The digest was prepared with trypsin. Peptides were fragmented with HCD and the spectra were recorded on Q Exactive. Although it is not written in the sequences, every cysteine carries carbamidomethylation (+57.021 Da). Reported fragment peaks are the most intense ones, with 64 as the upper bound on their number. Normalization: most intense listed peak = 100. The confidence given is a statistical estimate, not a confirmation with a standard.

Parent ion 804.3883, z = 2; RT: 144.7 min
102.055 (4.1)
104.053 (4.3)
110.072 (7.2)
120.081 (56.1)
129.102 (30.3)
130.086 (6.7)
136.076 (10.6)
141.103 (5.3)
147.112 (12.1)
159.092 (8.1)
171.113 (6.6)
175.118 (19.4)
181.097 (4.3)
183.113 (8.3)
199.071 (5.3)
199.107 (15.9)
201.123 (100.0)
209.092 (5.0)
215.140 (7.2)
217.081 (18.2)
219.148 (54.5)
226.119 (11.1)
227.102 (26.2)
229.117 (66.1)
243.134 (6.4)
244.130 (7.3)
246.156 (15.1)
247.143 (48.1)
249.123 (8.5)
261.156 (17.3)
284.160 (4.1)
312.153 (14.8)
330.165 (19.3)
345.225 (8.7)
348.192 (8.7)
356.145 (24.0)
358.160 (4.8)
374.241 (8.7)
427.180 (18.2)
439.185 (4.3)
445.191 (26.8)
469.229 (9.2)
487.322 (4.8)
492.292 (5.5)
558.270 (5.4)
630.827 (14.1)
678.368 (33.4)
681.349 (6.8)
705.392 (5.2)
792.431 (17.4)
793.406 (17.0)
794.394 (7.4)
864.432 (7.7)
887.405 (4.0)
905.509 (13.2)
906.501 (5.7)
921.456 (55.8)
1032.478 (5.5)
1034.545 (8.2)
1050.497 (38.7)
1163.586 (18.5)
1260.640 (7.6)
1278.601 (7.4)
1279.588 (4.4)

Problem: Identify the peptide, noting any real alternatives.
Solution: DLTDIEGADWFVAR
Certainty: 99%
Other candidates: -

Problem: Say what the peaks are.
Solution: 102.06 = immonium E, 120.08 = immonium F, 159.09 = immonium W, 171.11 = internal VA, 175.12 = y1, 199.07 = internal TD-H2O, 201.12 = a2, 215.14 = internal LT, 217.08 = internal TD, 219.15 = internal FV-CO, 229.12 = b2, 243.13 = internal IE, 246.16 = y2, 247.14 = internal FV, 312.15 = b3-H2O, 330.17 = b3, 345.23 = y3, 358.16 = internal DIE, 427.18 = b4-H2O, 445.19 = b4, 492.29 = y4, 558.27 = b5, 678.37 = y5, 864.43 = y7, 921.46 = y8, 1032.48 = y9-H2O, 1050.50 = y9, 1163.59 = y10, 1278.60 = y11

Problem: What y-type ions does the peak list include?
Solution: y1, y2, y3, y4, y5, y7, y8, y9, y10 and y11.

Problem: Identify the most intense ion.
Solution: The annotation at m/z 201.123 is a2, which stands for the first 2 residues (DL), charge 1+, minus CO.